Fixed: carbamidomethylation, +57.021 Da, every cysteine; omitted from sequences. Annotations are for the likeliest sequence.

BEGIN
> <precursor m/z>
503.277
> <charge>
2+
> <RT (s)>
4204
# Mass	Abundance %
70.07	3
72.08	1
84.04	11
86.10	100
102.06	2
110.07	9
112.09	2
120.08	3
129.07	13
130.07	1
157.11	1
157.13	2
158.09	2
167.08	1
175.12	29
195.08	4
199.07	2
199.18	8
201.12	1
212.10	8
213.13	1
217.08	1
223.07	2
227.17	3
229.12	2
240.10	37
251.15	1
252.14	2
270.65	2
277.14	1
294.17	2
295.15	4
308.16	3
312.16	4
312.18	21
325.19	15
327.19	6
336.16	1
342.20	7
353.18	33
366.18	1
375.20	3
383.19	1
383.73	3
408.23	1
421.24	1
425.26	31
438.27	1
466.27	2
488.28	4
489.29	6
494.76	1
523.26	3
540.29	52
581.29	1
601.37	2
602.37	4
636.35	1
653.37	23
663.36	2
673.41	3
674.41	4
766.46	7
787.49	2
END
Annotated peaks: y1 at 175.12; y2 at 312.18; y3 at 425.26; y4 at 540.29; y4 2+ at 270.65; y5 at 653.37; y5 2+ at 327.19; y6 at 766.46; y6 2+ at 383.73; b2 at 240.10; b3 at 353.18; b4 at 466.27; b5 at 581.29; y1-H2O at 157.11; y1-NH3 at 158.09; y2-H2O at 294.17; y2-NH3 at 295.15; y3-NH3 at 408.23; y4-NH3 at 523.26; y5-NH3 at 636.35; b2-NH3 at 223.07; b3-NH3 at 336.16; a1 at 84.04; a2 at 212.10; a3 at 325.19; a4 at 438.27; parent-NH3 2+ at 494.76; int. LL-CO at 199.18; int. LD-CO at 201.12; int. LL at 227.17; int. LD at 229.12; int. IH at 251.15; int. LLD at 342.20; int. DIH at 366.18; imm. L/I at 86.10; imm. H at 110.07; imm. R-NH3 at 112.09
Putative IDs:
1. [Gln->pyro-Glu]-QQLLDIHR | 99%
Formula: C44H72N14O13; Theoretical neutral mass: 1004.5403 Da; Residues the ladder does not order: Q1-Q2

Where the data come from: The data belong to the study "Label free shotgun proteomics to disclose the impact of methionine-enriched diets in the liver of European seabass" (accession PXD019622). The material is from Dicentrarchus labrax. Sample details: material: liver; time: 85 days of feeding. The digest was prepared with trypsin. The data come from Q Exactive.